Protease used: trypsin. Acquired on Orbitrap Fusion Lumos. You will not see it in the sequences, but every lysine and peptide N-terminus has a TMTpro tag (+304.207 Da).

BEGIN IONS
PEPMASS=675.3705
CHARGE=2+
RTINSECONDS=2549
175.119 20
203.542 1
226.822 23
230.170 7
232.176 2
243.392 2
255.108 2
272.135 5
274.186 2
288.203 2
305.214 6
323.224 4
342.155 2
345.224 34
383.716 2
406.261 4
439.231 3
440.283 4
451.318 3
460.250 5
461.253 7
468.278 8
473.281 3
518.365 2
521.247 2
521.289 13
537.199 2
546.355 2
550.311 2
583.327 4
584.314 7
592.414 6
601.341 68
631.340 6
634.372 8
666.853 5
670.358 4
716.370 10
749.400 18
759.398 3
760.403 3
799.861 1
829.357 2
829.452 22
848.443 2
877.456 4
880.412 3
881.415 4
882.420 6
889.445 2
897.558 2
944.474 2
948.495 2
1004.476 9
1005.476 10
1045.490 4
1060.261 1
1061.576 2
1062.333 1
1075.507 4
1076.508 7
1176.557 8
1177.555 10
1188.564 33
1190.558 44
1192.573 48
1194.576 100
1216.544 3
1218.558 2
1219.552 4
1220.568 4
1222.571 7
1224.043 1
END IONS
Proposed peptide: TDIN[+0.9840]QALNR, 0.99
Modifications: deamidation on N4
Calculated mass: 1348.7271 Da
Precursor error: -0.5 ppm
Observed mass: 1348.726 Da
Order taken from the database: none
Identified fragments:
175.119	y1
473.281	y4
601.341	y5
716.370	y6
829.452	y7
944.474	y8
406.261	b1
521.289	b2
634.372	b3
749.400	b4
877.456	b5
948.495	b6
1061.576	b7
272.135	y2-17
584.314	y5-17
666.853	precursor-17(2+)
305.214	cleaved tag